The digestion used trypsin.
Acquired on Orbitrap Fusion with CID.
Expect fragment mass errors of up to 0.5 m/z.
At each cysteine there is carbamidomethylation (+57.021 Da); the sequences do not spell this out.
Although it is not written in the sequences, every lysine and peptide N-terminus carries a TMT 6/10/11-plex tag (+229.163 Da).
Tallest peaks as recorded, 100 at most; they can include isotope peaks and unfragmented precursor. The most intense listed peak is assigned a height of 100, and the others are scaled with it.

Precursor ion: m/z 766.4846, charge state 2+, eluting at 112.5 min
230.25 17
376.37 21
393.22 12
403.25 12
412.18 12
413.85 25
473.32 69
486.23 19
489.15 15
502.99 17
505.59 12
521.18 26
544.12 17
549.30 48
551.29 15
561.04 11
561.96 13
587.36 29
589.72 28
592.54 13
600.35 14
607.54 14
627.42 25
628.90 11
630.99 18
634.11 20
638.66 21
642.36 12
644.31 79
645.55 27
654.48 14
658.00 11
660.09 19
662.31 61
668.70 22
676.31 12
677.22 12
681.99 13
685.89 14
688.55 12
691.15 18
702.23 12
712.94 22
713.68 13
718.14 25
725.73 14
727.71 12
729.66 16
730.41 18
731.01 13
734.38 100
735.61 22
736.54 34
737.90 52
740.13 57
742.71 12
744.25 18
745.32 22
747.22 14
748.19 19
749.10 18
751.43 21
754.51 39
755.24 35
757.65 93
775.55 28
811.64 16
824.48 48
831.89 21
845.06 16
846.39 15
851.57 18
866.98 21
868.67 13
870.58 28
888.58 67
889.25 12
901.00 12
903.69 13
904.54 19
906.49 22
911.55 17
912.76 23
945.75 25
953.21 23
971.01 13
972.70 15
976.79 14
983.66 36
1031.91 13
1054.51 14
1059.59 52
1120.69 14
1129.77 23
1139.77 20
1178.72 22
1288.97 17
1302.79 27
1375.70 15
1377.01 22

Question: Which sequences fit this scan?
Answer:
* YGVIILGNPK | firm, 99%

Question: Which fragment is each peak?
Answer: [(376.37, "y1"), (473.32, "y2"), (587.36, "y3"), (644.31, "y4"), (870.58, "y6"), (983.66, "y7"), (1139.77, "y9"), (393.22, "b1"), (549.30, "b3"), (662.31, "b4"), (775.55, "b5"), (888.58, "b6"), (1059.59, "b8"), (757.65, "precursor-H2O++")]

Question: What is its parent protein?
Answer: Regulator of nonsense transcripts 1 (PAPYR_9190, A0ABQ8UEK4), residues 218 to 227.

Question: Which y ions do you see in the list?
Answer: y1, y2, y3, y4, y6, y7 and y9.

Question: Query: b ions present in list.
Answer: b1, b3, b4, b5, b6 and b8.